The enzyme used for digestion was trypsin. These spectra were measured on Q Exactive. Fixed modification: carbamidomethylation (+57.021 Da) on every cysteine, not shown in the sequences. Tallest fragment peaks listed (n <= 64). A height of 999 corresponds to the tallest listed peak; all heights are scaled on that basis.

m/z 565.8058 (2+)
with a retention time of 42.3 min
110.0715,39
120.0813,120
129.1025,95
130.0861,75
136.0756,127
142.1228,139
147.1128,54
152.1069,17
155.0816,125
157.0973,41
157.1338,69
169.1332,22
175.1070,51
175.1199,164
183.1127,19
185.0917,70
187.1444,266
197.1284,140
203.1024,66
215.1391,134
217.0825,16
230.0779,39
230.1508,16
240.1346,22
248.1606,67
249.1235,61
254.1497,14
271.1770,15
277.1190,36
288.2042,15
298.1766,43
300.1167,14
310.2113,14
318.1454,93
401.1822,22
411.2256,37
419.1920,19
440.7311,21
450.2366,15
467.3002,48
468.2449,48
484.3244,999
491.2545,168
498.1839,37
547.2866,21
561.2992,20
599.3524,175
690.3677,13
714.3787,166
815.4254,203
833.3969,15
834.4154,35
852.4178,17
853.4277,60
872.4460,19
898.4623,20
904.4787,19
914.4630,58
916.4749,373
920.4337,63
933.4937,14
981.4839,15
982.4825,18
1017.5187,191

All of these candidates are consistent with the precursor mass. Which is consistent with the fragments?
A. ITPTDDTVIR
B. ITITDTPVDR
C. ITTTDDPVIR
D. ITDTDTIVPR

C, peptide ITTTDDPVIR. Matched b and y ions: 5 for A, 4 for B, 9 for C and 5 for D.

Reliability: confident
What each peak is:
- int. TT-CO, 175.1070
- y1, 175.1199
- int. TT-H2O, 185.0917
- a2, 187.1444
- b2-H2O, 197.1284
- int. TT, 203.1024
- b2, 215.1391
- int. TD, 217.0825
- y2-NH3, 271.1770
- y2, 288.2042
- b3-H2O, 298.1766
- int. PVI, 310.2113
- y4-NH3, 467.3002
- y4, 484.3244
- y5, 599.3524
- y6, 714.3787
- y7, 815.4254
- y8-H2O, 898.4623
- y8, 916.4749
- y9, 1017.5187